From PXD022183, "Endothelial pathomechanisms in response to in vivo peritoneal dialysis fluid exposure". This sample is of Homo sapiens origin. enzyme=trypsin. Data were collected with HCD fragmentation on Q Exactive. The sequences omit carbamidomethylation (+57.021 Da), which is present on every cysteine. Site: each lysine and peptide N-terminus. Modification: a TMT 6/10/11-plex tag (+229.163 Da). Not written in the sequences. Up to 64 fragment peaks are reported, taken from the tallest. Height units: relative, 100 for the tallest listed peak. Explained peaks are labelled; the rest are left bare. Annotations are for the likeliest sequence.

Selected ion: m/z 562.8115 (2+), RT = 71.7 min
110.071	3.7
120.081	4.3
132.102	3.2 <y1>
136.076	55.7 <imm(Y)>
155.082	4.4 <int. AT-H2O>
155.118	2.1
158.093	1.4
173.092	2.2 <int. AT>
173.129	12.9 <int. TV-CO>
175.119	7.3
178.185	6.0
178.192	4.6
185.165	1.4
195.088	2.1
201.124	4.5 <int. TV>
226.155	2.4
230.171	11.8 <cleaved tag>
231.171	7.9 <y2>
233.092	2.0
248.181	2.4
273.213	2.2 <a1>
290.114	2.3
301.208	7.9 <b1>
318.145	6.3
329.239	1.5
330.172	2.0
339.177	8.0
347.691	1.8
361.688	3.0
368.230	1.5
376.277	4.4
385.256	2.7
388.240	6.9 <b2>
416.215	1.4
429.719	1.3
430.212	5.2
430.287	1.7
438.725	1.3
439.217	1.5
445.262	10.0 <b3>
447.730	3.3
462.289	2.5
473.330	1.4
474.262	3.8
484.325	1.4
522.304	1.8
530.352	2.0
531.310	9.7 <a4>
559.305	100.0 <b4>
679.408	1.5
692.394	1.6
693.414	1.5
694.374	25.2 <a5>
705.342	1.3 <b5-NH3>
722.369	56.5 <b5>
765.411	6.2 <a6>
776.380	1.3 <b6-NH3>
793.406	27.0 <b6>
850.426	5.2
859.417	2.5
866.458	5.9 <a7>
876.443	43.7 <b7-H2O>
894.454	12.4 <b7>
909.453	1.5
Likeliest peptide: ASGNYATVI (almost certain)
Modified residues: only the fixed ones
Chemical formula: C47[13C]4H82N11[15N]O16
Precursor error: +0.7 ppm
Share of listed intensity explained: 78%
Cleavages seen: 8 of 8
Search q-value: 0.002
From protein: Large ribosomal subunit protein uL2 (RPL8, P62917)
Organism: Homo sapiens
Precursor neutral mass: 1123.608 Da
Residues whose order the peaks leave open: none